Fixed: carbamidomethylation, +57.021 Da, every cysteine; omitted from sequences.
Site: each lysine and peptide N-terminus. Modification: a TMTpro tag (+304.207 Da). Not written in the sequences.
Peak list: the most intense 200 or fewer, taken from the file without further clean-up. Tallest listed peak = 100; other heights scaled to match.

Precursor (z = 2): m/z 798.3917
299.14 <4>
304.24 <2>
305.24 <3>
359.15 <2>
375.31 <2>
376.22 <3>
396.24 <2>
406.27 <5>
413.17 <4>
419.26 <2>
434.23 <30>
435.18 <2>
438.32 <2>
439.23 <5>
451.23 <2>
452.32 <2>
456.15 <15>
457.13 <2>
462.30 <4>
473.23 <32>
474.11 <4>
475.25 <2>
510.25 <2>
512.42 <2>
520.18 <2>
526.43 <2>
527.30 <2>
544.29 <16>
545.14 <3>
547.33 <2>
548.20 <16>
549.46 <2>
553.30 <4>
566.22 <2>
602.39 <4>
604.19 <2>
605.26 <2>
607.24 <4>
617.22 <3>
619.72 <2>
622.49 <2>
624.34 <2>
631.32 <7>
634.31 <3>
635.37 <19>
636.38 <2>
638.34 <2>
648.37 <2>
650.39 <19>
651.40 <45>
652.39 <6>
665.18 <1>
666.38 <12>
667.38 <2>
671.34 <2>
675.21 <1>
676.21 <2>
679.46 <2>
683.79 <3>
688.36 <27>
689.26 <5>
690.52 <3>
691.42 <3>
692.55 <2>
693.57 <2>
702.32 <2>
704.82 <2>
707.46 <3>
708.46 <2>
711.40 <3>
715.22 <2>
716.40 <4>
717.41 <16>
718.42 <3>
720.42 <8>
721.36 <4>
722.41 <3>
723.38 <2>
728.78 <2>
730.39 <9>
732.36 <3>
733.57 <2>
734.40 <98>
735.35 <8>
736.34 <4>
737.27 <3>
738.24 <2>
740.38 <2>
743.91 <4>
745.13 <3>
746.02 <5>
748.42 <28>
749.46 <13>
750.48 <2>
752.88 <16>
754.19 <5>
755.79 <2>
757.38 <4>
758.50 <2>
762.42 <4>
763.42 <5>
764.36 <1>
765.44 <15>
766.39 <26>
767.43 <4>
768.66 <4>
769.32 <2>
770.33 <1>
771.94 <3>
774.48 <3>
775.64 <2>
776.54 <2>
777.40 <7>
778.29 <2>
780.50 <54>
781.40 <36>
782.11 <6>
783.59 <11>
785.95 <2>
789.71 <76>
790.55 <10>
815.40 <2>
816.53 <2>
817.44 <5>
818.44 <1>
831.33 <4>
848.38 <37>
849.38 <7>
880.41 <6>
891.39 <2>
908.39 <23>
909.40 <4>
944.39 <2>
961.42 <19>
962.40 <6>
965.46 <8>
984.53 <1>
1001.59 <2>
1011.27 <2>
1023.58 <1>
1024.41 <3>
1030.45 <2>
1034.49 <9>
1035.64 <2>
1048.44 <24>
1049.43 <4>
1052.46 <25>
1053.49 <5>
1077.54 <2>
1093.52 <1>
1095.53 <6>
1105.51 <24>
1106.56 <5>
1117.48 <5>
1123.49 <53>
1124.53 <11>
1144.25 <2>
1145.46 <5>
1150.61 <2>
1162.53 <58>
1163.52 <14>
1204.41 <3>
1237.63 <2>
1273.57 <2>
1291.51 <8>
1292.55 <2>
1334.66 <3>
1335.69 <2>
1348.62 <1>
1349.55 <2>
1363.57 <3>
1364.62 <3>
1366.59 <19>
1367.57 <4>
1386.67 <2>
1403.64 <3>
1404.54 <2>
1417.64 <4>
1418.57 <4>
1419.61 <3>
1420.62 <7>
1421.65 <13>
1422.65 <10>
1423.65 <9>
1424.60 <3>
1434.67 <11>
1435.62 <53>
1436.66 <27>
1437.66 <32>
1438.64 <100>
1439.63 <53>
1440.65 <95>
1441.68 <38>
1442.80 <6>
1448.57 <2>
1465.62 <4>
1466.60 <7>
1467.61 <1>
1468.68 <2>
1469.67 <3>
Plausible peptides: {"ENSLCGSAPNSR": "firm, 99%"}
Theoretical neutral mass: 1594.7694 Da
Error: -0.4 ppm
Share of listed intensity explained: 38%
Backbone bonds with an ion: 11 of 11
From protein: DNA excision repair protein ERCC-6-like (ERCC6L, Q2NKX8)
Species: Homo sapiens
Peak labels: 376.22 y3, 473.23 y4, 544.29 y5, 631.32 y6, 688.36 y7, 848.38 y8, 961.42 y9, 1048.44 y10, 1162.53 y11, 434.23 b1, 548.20 b2, 635.37 b3, 748.42 b4, 908.39 b5, 965.46 b6, 1052.46 b7, 1123.49 b8, 1334.66 b10, 1421.65 b11, 456.15 y4-NH3, 671.34 y7-NH3, 831.33 y8-NH3, 1030.45 y10-H2O, 1145.46 y11-NH3, 617.22 b3-H2O, 730.39 b4-H2O, 1034.49 b7-H2O, 1105.51 b8-H2O, 1403.64 b11-H2O, 406.27 a1, 607.24 a3, 720.42 a4, 880.41 a5, 789.71 p-H2O++, 435.18 b1 isotope, 457.13 y4-NH3 isotope, 474.11 y4 isotope, 545.14 y5 isotope, 636.38 b3 isotope, 689.26 y7 isotope, 749.46 b4 isotope, 849.38 y8 isotope, 909.40 b5 isotope, 962.40 y9 isotope, 1035.64 b7-H2O isotope, 1049.43 y10 isotope, 1053.49 b7 isotope, 1124.53 b8 isotope, 1163.52 y11 isotope, 1335.69 b10 isotope, 1422.65 b11 isotope

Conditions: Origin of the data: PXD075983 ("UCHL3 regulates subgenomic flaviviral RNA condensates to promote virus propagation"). The specimen is from Homo sapiens. Sample details: strain: HEK293; material: streptavidin pulldown of cell lysate; extract: biotinylated proteins (BASU proximity labelling, streptavidin enrichment); mixed conditions: ZIKV sfRNA-BoxB or control RNA motif, Zika virus or mock infection. Digest: trypsin. Fragment spectra were generated by CID and measured on Q Exactive HF. Expect fragment mass errors of up to 0.5 m/z.